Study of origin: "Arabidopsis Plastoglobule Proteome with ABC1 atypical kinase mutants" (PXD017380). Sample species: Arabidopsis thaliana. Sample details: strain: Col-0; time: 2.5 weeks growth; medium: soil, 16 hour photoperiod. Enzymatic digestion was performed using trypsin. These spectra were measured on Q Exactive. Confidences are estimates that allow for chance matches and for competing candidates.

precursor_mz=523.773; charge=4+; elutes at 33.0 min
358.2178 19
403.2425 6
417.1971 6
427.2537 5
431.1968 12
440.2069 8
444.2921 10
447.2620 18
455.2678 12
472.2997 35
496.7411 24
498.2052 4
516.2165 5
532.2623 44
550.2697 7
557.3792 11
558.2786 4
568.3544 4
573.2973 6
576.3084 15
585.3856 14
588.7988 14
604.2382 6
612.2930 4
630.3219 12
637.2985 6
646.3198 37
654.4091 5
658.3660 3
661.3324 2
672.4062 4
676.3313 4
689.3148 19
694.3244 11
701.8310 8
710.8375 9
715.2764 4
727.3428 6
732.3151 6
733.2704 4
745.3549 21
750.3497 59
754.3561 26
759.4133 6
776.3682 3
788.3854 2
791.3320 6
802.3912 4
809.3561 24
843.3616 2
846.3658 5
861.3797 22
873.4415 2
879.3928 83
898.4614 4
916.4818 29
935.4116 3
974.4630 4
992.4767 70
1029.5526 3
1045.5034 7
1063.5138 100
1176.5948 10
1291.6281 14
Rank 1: KVPFISEDIALEC(pam)EGKDK - strong, 90%
Molecular formula: C92H150N22O31S; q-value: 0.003; Organism: Arabidopsis thaliana
Annotation:
447.2620 → y4+
576.3084 → y5+
750.3497 → y6+
879.3928 → y7+
440.2069 → y7++
992.4767 → y8+
496.7411 → y8++
1063.5138 → y9+
532.2623 → y9++
1176.5948 → y10+
588.7988 → y10++
1291.6281 → y11+
646.3198 → y11++
710.8375 → y12++
754.3561 → y13++
472.2997 → b4+
585.3856 → b5+
672.4062 → b6+
916.4818 → b8+
1029.5526 → b9+
861.3797 → y7-H2O+
431.1968 → y7-H2O++
974.4630 → y8-H2O+
1045.5034 → y9-H2O+
701.8310 → y12-H2O++
745.3549 → y13-H2O++
802.3912 → y14-NH3++
455.2678 → b4-NH3+
568.3544 → b5-NH3+
654.4091 → b6-H2O+
898.4614 → b8-H2O+
689.3148 → internal PFISED